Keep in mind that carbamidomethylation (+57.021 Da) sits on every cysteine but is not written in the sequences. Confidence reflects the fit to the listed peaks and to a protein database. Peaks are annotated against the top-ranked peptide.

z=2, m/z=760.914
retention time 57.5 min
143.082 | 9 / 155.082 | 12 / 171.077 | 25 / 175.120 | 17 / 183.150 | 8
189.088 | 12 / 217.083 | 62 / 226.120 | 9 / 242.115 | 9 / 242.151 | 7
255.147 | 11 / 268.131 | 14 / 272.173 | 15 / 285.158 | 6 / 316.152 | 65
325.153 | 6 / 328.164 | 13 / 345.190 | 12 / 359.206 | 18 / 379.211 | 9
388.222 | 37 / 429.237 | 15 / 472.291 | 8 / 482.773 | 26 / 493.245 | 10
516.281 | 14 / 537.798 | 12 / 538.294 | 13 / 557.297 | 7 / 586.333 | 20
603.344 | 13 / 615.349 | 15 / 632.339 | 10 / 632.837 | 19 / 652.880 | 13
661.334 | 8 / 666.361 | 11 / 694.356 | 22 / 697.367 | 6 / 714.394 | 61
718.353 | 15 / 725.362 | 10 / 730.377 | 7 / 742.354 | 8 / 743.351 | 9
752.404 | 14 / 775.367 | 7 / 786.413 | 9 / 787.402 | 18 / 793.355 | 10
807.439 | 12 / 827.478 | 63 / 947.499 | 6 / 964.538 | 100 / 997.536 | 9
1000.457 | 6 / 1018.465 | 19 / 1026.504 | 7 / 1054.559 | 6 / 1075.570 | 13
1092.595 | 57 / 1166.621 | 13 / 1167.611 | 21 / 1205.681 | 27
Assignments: y1 = 175.12, a2 = 189.09, b2 = 217.08, LQ internal = 242.15, y2-NH3 = 255.15, y2 = 272.17, b3 = 316.15, y3 = 359.21, LQH internal = 379.21, b4 = 429.24, y4 = 472.29, y8^2 = 482.77, y9-H2O^2 = 537.80, y9-NH3^2 = 538.29, b5 = 557.30, y5 = 586.33, y10^2 = 603.34, y11^2 = 652.88, a6 = 666.36, b6 = 694.36, y6-NH3 = 697.37, y6 = 714.39, precursor-NH3^2 = 752.40, b7 = 807.44, y7 = 827.48, y8 = 964.54, y9-NH3 = 1075.57, y9 = 1092.60, y10 = 1205.68
Candidates:
- SEVLQHIQNLSPR (99%)
Modifications: none | Bond coverage: 11 of 12 | Source protein: Collagen alpha-6(VI) chain (COL6A6, A6NMZ7) | Location: 290-302 | Protein's organism: Homo sapiens

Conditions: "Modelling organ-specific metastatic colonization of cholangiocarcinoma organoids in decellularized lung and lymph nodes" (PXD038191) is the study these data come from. Origin (species): Homo sapiens. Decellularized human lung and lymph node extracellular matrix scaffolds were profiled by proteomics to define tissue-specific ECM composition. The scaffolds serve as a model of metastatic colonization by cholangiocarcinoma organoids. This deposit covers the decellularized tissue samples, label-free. The sample: material: decellularized lung tissue. Proteins were proteolysed with trypsin. Instrument used: Orbitrap Fusion Lumos. Fragmentation used: HCD.